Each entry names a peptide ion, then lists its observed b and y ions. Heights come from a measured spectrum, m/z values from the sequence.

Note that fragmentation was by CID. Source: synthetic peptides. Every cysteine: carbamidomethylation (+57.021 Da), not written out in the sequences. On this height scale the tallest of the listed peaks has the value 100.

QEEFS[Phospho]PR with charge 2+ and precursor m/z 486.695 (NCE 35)
175.119 15 y1
258.108 10 b2
272.172 77 y2
358.144 18 y5^2
387.151 11 b3
422.665 13 y6^2
439.170 100 y3
534.219 3 b4
586.238 68 y4
701.218 5 b5
715.281 18 y5
798.271 4 b6
844.324 4 y6

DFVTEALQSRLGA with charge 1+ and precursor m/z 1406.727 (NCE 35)
503.294 1 y5
663.298 3 b6
744.436 3 y7
776.383 2 b7
815.473 23 y8
944.516 2 y9
1045.564 2 y10
1144.632 3 y11
1147.574 10 b10
1260.658 2 b11
1291.700 100 y12
1317.680 4 b12

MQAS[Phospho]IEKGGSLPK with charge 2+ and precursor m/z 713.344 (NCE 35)
244.166 79 y2
260.106 32 b2
331.143 26 b3
343.713 7 y7^2
357.250 19 y3
408.235 3 y8^2
434.685 1 b7^2
444.282 12 y4
463.196 3 b8^2
464.777 2 y9^2
491.707 2 b9^2
498.142 4 b4
501.303 8 y5
535.223 100 b10^2
548.276 46 y10^2
558.325 81 y6
583.794 29 y11^2
591.765 15 b11^2
611.226 17 b5
640.291 9 b12^2
647.824 58 y12^2
686.420 72 y7
740.268 11 b6
815.462 56 y8
868.363 13 b7
925.385 8 b8
928.546 27 y9
982.406 10 b9
1069.438 58 b10
1095.545 12 y10
1166.582 17 y11
1182.522 38 b11
1279.575 6 b12